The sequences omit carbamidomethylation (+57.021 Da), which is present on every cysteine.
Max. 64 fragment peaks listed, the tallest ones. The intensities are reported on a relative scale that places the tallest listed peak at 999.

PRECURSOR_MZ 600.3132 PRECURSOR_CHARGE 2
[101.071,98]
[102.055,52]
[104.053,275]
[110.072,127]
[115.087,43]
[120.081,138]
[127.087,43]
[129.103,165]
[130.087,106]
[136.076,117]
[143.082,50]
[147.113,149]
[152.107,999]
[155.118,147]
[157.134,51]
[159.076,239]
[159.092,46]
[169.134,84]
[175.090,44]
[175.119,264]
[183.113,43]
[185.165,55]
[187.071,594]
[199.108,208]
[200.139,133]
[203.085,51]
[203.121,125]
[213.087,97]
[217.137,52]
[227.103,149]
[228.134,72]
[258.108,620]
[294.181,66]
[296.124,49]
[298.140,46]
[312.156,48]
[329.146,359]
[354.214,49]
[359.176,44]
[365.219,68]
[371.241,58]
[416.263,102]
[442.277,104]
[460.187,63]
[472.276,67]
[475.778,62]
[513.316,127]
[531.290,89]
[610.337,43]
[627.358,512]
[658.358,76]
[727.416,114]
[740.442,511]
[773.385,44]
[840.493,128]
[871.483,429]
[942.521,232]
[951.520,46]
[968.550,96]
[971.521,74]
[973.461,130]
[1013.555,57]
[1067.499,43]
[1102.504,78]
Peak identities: 104.053 M immonium | 115.087 internal AA-CO | 143.082 internal AA | 159.076 a(2) | 175.090 internal AM-CO | 175.119 y(1) | 187.071 b(2) | 200.139 internal IN-CO | 203.085 internal AM | 228.134 internal IN | 258.108 b(3) | 329.146 b(4) | 354.214 y(2)-NH3 | 359.176 internal MIN | 371.241 y(2) | 442.277 y(3) | 460.187 b(5) | 513.316 y(4) | 610.337 y(5)-NH3 | 627.358 y(5) | 740.442 y(6) | 871.483 y(7) | 942.521 y(8) | 1013.555 y(9)
Proposed peptide: DAAAMINAAK(+68.03)R
Confidence: 90%
Molecular formula: C50H86N16O16S
Precursor error: -0.8 ppm
Intensity explained: 53%
Cleavages seen: 9 of 10
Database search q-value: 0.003
From protein: Acetolactate synthase isozyme 1 large subunit (ilvB, P08142)
Protein positions: 203-213
Observed mass: 1198.612 Da

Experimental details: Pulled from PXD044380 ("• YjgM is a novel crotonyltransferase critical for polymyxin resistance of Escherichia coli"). Source species: Escherichia coli. The sample: material: whole-cell protein; genotype: wild type; extract: crotonyl-lysine peptide enrichment. Peptides were generated by digestion with trypsin. The peptide ions were fragmented by HCD; the mass spectrometer was Q Exactive.